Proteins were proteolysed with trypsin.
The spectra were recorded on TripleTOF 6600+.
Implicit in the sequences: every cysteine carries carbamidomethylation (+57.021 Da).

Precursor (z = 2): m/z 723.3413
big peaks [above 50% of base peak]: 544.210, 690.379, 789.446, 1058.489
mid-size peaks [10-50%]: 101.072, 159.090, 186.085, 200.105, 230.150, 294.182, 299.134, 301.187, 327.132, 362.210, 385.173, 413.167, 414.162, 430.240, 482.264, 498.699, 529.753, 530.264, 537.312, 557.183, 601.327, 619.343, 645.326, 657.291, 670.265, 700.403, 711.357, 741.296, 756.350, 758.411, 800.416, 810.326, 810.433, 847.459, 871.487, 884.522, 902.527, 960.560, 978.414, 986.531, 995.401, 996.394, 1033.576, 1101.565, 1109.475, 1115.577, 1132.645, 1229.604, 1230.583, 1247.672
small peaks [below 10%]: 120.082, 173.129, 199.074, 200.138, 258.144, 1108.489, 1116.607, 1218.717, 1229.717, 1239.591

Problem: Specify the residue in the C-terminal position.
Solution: K (lysine).

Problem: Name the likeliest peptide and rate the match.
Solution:
#1 ESGADDILYSTFK [very high, 99%]

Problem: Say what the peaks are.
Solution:
imm(F) 120.082
b2-18 199.074
y2 294.182
b4-18 327.132
y4 482.264
b6-18 557.183
y5 645.326
b7-18 670.265
y6 758.411
y7 871.487
y8 986.531
y9 1101.565
y11 1229.604
Apparently also in the isolation window: AQDTALFVDTLPR (2+), giving b2 200.105, y6 700.403, y8 960.560, y10 1132.645, y11 1247.672